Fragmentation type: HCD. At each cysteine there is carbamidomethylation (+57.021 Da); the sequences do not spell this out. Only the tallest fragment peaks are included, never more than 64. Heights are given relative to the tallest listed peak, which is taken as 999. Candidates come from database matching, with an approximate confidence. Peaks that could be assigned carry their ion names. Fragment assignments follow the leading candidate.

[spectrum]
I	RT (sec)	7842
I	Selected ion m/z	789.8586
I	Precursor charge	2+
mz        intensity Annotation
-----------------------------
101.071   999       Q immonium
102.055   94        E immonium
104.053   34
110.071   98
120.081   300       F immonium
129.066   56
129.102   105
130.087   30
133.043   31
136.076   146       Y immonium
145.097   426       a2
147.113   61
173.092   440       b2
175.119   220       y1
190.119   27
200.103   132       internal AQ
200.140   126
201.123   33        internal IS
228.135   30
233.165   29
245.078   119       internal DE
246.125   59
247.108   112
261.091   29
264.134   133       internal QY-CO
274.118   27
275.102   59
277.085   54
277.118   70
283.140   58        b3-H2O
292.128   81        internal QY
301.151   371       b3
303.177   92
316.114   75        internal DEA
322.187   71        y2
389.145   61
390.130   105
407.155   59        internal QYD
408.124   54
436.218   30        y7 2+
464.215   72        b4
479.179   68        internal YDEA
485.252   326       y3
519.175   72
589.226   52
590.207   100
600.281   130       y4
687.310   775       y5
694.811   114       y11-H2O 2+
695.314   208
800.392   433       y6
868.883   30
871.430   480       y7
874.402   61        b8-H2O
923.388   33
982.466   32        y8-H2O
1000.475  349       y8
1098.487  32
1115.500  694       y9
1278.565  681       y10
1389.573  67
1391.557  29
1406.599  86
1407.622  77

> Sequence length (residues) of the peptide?
The peptide has 13 residues.

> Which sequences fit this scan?
  TAQYDEAISDYFR, confident, 99%